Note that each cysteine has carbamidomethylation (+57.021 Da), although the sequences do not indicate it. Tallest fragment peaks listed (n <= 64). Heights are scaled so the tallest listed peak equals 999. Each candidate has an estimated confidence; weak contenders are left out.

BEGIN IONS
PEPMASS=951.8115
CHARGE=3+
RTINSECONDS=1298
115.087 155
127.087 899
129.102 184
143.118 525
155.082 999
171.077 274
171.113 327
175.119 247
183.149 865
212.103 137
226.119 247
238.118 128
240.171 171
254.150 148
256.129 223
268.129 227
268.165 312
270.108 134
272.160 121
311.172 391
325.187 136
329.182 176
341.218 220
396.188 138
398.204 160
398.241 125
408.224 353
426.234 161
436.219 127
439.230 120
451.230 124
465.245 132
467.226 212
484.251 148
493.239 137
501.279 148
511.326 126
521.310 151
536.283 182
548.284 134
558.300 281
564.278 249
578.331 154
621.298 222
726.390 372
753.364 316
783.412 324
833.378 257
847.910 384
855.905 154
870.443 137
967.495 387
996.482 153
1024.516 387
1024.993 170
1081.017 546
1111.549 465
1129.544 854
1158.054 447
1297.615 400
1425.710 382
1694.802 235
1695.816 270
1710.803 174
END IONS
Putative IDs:
#1 GLTGPIGPP[Oxidation]GPAGAPGDKGESGPSGPAGPTGAR	about even
#2 GLTGPIGPPGPAGAP[Oxidation]GDKGESGPSGPAGPTGAR	less likely
Neutral mass: 2852.413 Da
Peak identities under the best match:
155.082,GP internal
127.087,GP-28 internal
1129.544,y26^2
1081.017,y25^2
143.118,a2
1111.549,y13
1158.054,y27^2
1297.615,y15
311.172,b4-18
967.495,y11
1024.516,y12
847.910,y19^2
1425.710,y16
726.390,y8
408.224,b5-18
171.113,b2
783.412,y9
268.165,GPI internal
558.300,y6
171.077,P[Oxidation]G internal
1695.816,y19 13C
175.119,y1
226.119,GPA internal
1694.802,y19
268.129,GPP[Oxidation] internal
256.129,TGP internal
467.226,P[Oxidation]GPAGA internal
329.182,b4
426.234,b5
398.204,PGDK internal
578.331,b7-18
521.310,b6-18
484.251,y11^2
501.279,y5
254.150,b3-18
396.188,P[Oxidation]GPAG internal
493.239,PP[Oxidation]GPAG internal
870.443,y10
325.187,GPIG internal
270.108,PGD internal
238.118,TGP-18 internal
436.219,PP[Oxidation]GPA internal
398.241,a5
451.230,PAGAPG internal
272.160,b3

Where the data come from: Species sampled: Homo sapiens. The digestion used trypsin. MS/MS acquired on Q Exactive.